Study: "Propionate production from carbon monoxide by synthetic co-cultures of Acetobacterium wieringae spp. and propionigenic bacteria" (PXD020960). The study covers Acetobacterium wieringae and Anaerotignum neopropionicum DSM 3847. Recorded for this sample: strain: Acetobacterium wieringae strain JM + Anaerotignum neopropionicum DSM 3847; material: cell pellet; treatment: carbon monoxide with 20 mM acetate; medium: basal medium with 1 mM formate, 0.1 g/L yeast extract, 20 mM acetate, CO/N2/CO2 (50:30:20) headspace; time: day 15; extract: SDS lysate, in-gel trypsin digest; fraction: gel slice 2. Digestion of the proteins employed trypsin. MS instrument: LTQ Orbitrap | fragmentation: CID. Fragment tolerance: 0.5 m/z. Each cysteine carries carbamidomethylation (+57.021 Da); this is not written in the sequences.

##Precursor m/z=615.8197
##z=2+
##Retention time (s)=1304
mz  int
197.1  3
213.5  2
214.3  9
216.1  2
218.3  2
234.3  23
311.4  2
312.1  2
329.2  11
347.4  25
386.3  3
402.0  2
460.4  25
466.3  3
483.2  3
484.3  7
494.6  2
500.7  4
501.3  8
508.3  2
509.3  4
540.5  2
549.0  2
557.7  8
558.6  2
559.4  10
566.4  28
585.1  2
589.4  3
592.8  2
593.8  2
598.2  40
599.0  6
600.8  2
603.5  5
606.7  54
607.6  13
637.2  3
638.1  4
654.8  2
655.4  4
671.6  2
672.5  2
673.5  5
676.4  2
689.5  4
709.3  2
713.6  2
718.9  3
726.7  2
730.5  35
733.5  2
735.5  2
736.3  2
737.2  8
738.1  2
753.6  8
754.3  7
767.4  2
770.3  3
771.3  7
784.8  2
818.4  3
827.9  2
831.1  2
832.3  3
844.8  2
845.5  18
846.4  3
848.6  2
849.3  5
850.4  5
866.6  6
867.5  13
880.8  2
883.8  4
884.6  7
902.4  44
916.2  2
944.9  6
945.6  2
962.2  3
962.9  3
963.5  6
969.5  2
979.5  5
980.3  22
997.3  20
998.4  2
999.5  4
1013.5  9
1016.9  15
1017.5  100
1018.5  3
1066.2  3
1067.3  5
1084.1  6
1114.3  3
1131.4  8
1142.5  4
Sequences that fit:
* VNDGDGNVLLSK [99%]
Modifications: none
Molecular formula: C51H87N15O20
Calculated mass: 1229.6252 Da
Mass error: -0.3 ppm
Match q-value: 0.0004
Source protein: 4-hydroxy-3-methylbut-2-enyl diphosphate reductase (ispH, A0A136WDG3)
Location: 366-377
Taxon: Anaerotignum neopropionicum
Precursor neutral mass: 1229.625 Da
Ion assignments:
197.1 b2-17
214.3 b2
216.1 y2-18
234.3 y2
329.2 b3
347.4 y3
386.3 b4
460.4 y4
483.2 b5-18
484.3 b5-17
501.3 b5
559.4 y5
566.4 y11^2
606.7 precursor-18^2
673.5 y6
730.5 y7
754.3 b8-17
771.3 b8
845.5 y8
846.4 y8+i
866.6 b9-18
867.5 b9-17
902.4 y9
979.5 b10-18
997.3 b10
998.4 b10+i
999.5 y10-18
1017.5 y10
1018.5 y10+i
1131.4 y11